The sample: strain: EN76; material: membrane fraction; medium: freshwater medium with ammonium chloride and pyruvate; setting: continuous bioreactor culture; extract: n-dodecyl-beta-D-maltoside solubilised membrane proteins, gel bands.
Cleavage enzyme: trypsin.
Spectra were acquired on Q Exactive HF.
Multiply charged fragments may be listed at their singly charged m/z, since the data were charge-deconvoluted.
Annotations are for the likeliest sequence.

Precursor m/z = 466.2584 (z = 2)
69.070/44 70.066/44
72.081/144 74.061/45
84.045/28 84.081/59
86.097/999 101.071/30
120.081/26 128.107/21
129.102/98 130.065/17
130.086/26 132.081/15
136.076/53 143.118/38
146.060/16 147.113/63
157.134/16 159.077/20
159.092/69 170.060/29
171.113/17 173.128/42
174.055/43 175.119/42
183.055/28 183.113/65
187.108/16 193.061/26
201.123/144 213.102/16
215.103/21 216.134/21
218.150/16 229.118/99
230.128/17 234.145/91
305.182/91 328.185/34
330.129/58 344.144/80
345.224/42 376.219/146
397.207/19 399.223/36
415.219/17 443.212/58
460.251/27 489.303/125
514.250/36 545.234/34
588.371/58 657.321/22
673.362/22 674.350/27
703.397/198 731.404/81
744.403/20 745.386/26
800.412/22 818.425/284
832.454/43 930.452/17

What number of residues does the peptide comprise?
Number of residues: 9.

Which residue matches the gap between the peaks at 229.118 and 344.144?
A residue mass of 115.027, that of aspartate (D), matches the observed gap of 115.026.

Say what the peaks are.
- immonium V, 72.081
- immonium K-NH3, 84.081
- immonium L/I, 86.097
- y1-H2O, 129.102
- y1-NH3, 130.086
- y1, 147.113
- int AS, 159.077
- int DV-CO, 187.108
- a2, 201.123
- int DV, 215.103
- y2-H2O, 216.134
- b2, 229.118
- y2, 234.145
- y3, 305.182
- int DVI, 328.185
- int DDV, 330.129
- b3, 344.144
- y4, 376.219
- int DVIA, 399.223
- a4, 415.219
- b4, 443.212
- y5, 489.303
- y6, 588.371
- y7, 703.397
- y8-H2O, 800.412
- y8, 818.425

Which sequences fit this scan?
IDDVIAASK, 99%

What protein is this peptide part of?
Archaeal thermosome (ths5, A0A060HJE7), residues 523 to 531.